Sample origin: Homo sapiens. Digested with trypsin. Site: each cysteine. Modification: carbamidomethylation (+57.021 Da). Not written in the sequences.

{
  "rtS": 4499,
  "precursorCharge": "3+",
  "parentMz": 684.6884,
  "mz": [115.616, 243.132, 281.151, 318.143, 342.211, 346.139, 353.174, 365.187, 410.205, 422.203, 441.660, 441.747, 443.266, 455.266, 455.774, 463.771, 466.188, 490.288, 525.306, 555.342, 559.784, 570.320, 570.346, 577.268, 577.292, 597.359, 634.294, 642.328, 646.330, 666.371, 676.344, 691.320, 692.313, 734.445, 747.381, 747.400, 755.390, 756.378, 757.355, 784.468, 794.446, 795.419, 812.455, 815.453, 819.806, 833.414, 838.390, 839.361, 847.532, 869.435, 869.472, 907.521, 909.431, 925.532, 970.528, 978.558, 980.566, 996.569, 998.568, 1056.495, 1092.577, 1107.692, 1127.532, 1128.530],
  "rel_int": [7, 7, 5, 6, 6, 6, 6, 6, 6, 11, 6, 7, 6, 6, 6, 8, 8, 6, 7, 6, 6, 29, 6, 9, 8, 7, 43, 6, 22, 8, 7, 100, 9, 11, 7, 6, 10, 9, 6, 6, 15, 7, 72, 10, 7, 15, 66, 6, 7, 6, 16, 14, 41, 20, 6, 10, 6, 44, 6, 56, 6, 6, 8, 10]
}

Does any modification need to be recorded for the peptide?
No, nothing to report.

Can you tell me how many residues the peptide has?
It has 19 residues.

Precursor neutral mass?
The neutral mass is 2051.043 Da, from (m/z − 1.00728) × 3.

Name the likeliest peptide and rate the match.
1) QLASGLLELAFAFGGLCER (0.99)

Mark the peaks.
577.268: y4, 634.294: y5, 691.320: y6, 838.390: y7, 909.431: y8, 1056.495: y9, 1127.532: y10, 570.320: b6, 812.455: b8, 925.532: b9, 996.569: b10, 666.371: b7-NH3, 794.446: b8-H2O, 795.419: b8-NH3, 907.521: b9-H2O, 978.558: b10-H2O, 243.132: int(LE), 1128.530: y10 13C